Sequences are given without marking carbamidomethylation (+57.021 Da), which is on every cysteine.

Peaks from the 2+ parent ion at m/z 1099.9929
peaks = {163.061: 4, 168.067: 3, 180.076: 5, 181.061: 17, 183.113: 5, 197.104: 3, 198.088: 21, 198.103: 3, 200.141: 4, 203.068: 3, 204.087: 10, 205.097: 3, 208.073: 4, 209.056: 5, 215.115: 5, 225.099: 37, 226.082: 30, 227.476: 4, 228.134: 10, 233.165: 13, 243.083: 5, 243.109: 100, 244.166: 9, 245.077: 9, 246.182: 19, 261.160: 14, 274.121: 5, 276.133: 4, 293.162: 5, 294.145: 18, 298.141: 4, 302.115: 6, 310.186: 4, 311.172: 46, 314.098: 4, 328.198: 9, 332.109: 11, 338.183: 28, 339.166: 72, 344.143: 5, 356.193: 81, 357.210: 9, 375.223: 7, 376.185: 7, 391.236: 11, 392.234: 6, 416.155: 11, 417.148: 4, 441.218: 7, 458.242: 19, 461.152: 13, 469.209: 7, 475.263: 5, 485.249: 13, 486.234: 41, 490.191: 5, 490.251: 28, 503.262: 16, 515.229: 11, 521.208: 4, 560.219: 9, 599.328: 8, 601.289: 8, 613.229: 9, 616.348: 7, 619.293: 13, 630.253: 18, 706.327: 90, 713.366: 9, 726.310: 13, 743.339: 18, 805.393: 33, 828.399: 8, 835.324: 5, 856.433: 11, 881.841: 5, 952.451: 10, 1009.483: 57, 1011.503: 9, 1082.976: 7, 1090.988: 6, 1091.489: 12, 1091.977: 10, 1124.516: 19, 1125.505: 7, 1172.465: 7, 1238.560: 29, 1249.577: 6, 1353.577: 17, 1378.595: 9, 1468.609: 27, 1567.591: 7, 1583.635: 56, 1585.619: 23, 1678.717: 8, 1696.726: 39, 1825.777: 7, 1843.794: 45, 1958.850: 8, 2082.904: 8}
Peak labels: y(2) (246.182), y(3) (375.223), y(4) (490.251), y(5) (619.293), y(6) (706.327), y(7) (805.393), y(9) (1009.483), y(10) (1124.516), y(11) (1238.560), y(12) (1353.577), y(13) (1468.609), y(14) (1583.635), y(15) (1696.726), y(16) (1843.794), b(2) (243.109), b(3) (356.193), b(4) (503.262), b(5) (616.348), y(3)-H2O (357.210), y(5)-H2O (601.289), y(15)-H2O (1678.717), y(16)-H2O (1825.777), b(2)-H2O (225.099), b(2)-NH3 (226.082), b(3)-H2O (338.183), b(3)-NH3 (339.166), b(4)-H2O (485.249), b(4)-NH3 (486.234), b(6)-H2O (713.366), a(2) (215.115), a(3) (328.198), a(4) (475.263), precursor-H2O²⁺ (1090.988), precursor-NH3²⁺ (1091.489), int NI-CO (200.141), int GF (205.097), int NI (228.134), int IF-CO (233.165), int ED (245.077), int IF (261.160), int SED-H2O (314.098), int SED (332.109), int LDD (344.143), int FLD (376.185), int SEDE (461.152)
Suggested sequence: QNIFLDDDNDGFVSEDEVK (confidence 0.99)
Modified residues: none
Calculated mass: 2197.9651 Da
Error: +2.8 ppm
Matched intensity: 69%
Backbone bonds with an ion: 15 of 18
Observed mass: 2197.971 Da
Order not fixed by the main ion series: Q1-N2, G11-F12, V18-K19

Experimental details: Digestion protease: trypsin. Fragmentation mode: HCD.